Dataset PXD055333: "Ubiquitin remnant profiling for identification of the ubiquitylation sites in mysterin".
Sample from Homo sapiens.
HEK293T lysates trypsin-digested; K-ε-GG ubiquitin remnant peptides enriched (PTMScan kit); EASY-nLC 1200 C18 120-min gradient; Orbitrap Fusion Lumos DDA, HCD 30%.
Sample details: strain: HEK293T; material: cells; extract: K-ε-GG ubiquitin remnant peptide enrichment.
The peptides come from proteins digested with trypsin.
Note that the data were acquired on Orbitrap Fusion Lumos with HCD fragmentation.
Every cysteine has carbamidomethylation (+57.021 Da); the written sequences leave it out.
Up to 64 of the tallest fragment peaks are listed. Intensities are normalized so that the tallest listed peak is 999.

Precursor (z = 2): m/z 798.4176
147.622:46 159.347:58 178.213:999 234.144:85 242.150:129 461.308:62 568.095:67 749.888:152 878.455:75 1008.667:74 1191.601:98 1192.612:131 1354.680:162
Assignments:
234.144,y2+ +SK
1354.680,y11+
242.150,b2+ +IQ
ID: IQYAK[+114.0429]TDSDIISK
Confidence: very likely, 90%
Modified residues: a diglycine remnant of ubiquitin on K5 | Theoretical neutral mass: 1594.8203 Da | Cleavages seen: 2 of 12 | Taxon: Homo sapiens